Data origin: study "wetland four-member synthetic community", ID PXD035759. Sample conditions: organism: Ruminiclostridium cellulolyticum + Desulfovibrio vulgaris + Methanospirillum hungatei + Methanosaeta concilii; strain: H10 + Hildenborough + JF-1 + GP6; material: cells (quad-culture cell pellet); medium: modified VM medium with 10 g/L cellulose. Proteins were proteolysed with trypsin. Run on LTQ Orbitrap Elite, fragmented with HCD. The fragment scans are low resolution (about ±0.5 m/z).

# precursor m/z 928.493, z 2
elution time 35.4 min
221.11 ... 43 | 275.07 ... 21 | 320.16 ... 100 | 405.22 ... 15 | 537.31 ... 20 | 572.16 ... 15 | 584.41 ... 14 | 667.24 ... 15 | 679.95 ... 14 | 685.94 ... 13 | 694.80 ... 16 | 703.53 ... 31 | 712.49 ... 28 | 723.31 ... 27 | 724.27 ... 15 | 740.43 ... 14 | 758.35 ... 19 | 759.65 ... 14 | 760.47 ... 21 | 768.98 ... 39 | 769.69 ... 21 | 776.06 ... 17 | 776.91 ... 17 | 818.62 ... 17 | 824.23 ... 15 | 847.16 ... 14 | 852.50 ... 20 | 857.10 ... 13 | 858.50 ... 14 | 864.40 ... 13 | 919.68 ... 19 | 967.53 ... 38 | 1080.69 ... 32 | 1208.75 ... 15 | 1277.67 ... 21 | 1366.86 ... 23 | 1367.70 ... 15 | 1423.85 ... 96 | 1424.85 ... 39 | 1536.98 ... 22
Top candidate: YGVIGGTQIDESVYKVK - high, 99%
PTMs: none | Formula: C84H134N20O27 | Matched intensity: 70% | Bond coverage: 11 of 16 | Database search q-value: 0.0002 | Taxon: Ruminiclostridium cellulolyticum | Measured neutral mass: 1854.971 Da | Stretches of unproven order: G6-T7, S12-V13, Y14-K17
Matched peaks:
320.16  b3
1423.85  y13
221.11  b2
1424.85  y13 iso1
768.98  y14²⁺
967.53  y8
1080.69  y9
703.53  y13-H2O²⁺
712.49  y13²⁺
723.31  y6
1366.86  y12
1536.98  y14
537.31  y4
852.50  y7
758.35  b8-H2O
919.68  precursor-H2O²⁺
818.62  y15²⁺
1367.70  y12 iso1
405.22  a4
724.27  y6 iso1
1208.75  y10
847.16  y16²⁺